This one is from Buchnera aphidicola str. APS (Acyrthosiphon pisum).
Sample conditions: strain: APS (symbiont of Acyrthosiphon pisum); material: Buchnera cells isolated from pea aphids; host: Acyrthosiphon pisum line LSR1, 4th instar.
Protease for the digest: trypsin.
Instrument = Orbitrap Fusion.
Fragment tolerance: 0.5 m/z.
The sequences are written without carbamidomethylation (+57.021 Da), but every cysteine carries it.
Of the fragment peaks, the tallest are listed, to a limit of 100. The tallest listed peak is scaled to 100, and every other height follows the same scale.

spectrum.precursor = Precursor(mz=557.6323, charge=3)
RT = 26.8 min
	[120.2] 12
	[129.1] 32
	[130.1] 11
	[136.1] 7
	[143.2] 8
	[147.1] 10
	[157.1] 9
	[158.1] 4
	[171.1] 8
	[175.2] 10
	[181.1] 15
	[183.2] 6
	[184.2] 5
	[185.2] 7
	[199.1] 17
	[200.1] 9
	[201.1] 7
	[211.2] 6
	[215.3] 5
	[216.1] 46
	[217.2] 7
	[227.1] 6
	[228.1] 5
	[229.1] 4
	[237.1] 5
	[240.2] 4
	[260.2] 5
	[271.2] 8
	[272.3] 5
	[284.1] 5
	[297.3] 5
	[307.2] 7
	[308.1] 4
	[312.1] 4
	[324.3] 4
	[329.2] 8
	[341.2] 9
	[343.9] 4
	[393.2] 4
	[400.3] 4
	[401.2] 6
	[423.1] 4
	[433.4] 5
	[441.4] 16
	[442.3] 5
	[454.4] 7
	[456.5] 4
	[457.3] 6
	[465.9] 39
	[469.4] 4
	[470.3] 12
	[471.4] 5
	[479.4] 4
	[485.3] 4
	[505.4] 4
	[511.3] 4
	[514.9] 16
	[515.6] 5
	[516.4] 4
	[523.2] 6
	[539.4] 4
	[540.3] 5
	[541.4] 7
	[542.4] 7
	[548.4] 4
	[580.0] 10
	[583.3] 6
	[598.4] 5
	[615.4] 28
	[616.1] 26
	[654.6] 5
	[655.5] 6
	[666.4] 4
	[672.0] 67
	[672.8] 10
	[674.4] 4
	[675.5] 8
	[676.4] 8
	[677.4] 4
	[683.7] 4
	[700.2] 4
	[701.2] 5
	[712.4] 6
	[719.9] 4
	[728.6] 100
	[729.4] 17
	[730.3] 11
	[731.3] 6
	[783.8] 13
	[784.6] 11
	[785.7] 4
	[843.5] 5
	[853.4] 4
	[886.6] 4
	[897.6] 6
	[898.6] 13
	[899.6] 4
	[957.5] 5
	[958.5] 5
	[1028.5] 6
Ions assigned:
175.2  y1 +R
465.9  y7(2+)
580.0  y9(2+) +LD
615.4  y10(2+) +A
672.0  y11(2+) +I
728.6  y12(2+) +L
216.1  b2 +SQ
329.2  b3 +L
157.1  y1-H2O
271.2  y2-NH3
199.1  b2-NH3
Suggested sequence: SQLIALDERENNLR, probability 99%
Modified residues: none; Chemical formula: C69H119N23O25; Share of listed intensity explained: 36%; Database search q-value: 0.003; Protein: 3-dehydroquinate synthase (aroB, P57604); Neutral mass: 1669.875 Da; Order not fixed by the main ion series: S1-Q2, L6-D7, E8-L13